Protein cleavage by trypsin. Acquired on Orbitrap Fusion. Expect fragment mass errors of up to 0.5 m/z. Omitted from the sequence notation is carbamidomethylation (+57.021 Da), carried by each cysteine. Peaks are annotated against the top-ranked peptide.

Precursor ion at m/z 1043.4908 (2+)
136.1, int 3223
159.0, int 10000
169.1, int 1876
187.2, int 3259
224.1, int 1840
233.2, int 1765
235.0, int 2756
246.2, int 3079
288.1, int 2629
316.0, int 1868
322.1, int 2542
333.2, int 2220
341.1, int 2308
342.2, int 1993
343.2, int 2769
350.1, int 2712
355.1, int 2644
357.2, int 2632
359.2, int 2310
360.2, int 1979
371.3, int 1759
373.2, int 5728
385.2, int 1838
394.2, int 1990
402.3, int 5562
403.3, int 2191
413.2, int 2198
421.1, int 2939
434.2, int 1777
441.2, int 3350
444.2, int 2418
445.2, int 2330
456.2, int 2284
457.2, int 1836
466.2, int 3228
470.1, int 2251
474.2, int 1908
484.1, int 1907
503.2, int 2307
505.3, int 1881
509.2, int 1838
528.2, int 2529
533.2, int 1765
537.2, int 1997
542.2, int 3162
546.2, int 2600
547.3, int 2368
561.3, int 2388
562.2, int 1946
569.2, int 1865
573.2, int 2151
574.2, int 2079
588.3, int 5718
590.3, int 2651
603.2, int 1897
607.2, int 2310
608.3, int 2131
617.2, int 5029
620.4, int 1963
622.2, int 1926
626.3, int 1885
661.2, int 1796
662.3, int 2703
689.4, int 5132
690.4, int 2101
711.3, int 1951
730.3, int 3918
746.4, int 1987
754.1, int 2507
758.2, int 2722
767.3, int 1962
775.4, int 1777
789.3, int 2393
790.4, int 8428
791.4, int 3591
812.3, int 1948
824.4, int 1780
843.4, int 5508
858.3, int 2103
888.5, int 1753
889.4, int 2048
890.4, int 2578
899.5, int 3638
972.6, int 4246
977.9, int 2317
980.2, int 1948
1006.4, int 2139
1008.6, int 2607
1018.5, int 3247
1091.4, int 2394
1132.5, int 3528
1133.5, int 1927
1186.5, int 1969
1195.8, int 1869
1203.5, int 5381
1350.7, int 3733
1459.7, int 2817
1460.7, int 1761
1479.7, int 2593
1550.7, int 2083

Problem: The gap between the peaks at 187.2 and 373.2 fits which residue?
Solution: Difference 186.0, in line with tryptophan (W) (residue mass 186.1).

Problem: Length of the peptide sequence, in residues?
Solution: It has 19 residues.

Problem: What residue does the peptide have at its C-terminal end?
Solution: Lysine, symbol K.

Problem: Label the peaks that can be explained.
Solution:
246.2,y2 +VK
402.3,y4 +GV
588.3,y6 +GE
689.4,y7 +T
790.4,y8 +T
889.4,y9 +V
1018.5,y10 +E
1132.5,y11 +N
1203.5,y12 +A
1350.7,y13 +F
1479.7,y14 +E
1550.7,y15 +A
187.2,b2 +GE
373.2,b3 +W
607.2,b5 +YA
385.2,y4-NH3
169.1,b2-H2O
355.1,b3-H2O
136.1,imm. Y
690.4,y7+i
791.4,y8+i
1133.5,y11+i

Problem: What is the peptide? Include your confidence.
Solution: GEWYAEFANEVTTGEGVVK
How sure: 99%
Other possibilities: none

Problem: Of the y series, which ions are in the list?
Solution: y2, y4, y6, y7, y8, y9, y10, y11, y12, y13, y14 and y15.